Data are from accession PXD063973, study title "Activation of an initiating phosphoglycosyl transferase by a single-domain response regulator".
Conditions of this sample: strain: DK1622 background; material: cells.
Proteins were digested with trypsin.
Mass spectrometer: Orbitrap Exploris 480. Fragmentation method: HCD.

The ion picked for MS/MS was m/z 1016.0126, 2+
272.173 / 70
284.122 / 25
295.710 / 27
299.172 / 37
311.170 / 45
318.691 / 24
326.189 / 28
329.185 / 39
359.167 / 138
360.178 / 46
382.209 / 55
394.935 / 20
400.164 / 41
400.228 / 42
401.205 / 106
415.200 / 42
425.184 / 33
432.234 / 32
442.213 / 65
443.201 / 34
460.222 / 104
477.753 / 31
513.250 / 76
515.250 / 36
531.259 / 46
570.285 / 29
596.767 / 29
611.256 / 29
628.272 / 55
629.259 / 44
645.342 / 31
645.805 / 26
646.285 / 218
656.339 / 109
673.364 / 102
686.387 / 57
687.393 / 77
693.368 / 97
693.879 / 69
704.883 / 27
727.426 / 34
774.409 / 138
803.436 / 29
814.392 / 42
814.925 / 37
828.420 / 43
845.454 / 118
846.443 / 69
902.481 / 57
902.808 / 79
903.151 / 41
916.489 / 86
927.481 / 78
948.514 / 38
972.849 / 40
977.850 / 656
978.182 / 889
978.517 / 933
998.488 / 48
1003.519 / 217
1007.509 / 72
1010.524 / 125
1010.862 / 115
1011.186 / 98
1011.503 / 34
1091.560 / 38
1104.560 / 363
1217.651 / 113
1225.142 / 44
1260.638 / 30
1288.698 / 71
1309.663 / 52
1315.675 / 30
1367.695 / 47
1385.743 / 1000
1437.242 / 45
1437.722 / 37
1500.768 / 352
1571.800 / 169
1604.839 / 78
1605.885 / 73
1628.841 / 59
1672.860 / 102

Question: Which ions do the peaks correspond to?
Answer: 272.173 (y2) | 284.122 (internal ADP) | 311.170 (internal NLT-H2O) | 329.185 (internal NLT) | 401.205 (internal LTAD) | 442.213 (b4-H2O) | 443.201 (b4-NH3) | 460.222 (b4) | 513.250 (b5-H2O) | 531.259 (b5) | 628.272 (b6-H2O) | 629.259 (b6-NH3) | 646.285 (b6) | 656.339 (y7-NH3) | 673.364 (y7) | 693.368 (y15²⁺) | 774.409 (y8) | 814.392 (b8) | 828.420 (y9-NH3) | 845.454 (y9) | 916.489 (y10) | 1003.519 (y11) | 1007.509 (prec-NH3²⁺) | 1104.560 (y12) | 1217.651 (y13) | 1288.698 (y14) | 1385.743 (y15) | 1500.768 (y16) | 1571.800 (y17) | 1672.860 (y18)

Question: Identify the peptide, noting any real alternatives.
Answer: MNLTADPALTSAATGGTVSPR (confidence 0.99)

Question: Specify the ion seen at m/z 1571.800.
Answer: The peak at m/z 1571.800 comes from y17, that is, the last 17 residues (ADPALTSAATGGTVSPR), charge 1+.